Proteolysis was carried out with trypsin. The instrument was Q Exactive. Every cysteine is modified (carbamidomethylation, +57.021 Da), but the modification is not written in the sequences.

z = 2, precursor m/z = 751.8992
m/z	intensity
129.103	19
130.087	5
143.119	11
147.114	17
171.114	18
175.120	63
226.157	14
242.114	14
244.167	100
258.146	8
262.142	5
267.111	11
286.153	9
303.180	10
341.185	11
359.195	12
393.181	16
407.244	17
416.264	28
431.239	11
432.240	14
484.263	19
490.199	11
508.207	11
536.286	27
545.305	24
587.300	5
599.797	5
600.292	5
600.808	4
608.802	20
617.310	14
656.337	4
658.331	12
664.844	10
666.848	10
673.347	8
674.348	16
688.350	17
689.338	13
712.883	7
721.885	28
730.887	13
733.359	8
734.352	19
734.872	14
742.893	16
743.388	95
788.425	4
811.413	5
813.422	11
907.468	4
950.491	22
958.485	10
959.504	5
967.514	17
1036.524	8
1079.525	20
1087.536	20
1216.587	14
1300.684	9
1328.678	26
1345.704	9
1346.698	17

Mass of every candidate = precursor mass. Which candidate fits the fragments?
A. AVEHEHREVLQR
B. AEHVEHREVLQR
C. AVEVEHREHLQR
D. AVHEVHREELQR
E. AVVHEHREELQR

E
Count the b and y ions that match: 9 for A, 7 for B, 9 for C, 16 for D and 18 for E.

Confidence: near certain
Ion assignments: 175.120 is y1; 303.180 is y2; 416.264 is y3; 545.305 is y4; 674.348 is y5; 967.514 is y7; 484.263 is y7++; 617.310 is y9++; 666.848 is y10++; 171.114 is b2; 407.244 is b4; 536.286 is b5; 673.347 is b6; 958.485 is b8; 1087.536 is b9; 600.808 is b10++; 1328.678 is b11; 664.844 is b11++; 286.153 is y2-NH3; 656.337 is y5-H2O; 813.422 is y6-NH3; 950.491 is y7-NH3; 1079.525 is y8-NH3; 1216.587 is y9-NH3; 608.802 is y9-NH3++; 658.331 is y10-NH3++; 143.119 is a2; 1300.684 is a11; 742.893 is prec-H2O++; 743.388 is prec-NH3++; 267.111 is HE internal